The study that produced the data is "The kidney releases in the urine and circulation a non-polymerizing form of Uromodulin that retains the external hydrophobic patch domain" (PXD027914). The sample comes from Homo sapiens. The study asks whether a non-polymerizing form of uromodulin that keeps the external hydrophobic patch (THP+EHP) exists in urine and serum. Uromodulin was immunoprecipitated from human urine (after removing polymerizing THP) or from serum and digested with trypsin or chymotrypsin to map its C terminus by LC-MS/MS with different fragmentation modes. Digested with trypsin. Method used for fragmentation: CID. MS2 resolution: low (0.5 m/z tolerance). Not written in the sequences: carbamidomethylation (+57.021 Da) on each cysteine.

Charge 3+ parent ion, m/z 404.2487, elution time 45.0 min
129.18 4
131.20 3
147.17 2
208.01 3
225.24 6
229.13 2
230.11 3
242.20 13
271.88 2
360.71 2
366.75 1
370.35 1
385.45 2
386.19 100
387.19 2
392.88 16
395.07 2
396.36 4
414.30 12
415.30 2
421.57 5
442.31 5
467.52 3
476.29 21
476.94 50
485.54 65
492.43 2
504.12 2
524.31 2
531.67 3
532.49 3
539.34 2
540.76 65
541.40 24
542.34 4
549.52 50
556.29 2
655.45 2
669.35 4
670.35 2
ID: LQQWLKPGLK [confident]
Modified residues: none | Molecular formula: C58H95N15O13 | Calculated monoisotopic mass: 1209.7234 Da | Precursor error: +0.7 ppm | Bonds covered: 7 of 9 | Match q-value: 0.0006 | Protein: Monocyte differentiation antigen CD14 (CD14, P08571) | Observed mass: 1209.724 Da | Cleavage: one end was not made by the enzyme
Peak labels: 414.30 is y4, 271.88 is y5 2+, 655.45 is y6, 421.57 is y7 2+, 485.54 is y8 2+, 549.52 is y9 2+, 242.20 is b2, 669.35 is b5, 476.29 is b8 2+, 129.18 is y1-H2O, 396.36 is y4-H2O, 539.34 is b4-NH3, 415.30 is y4 iso1, 670.35 is b5 iso1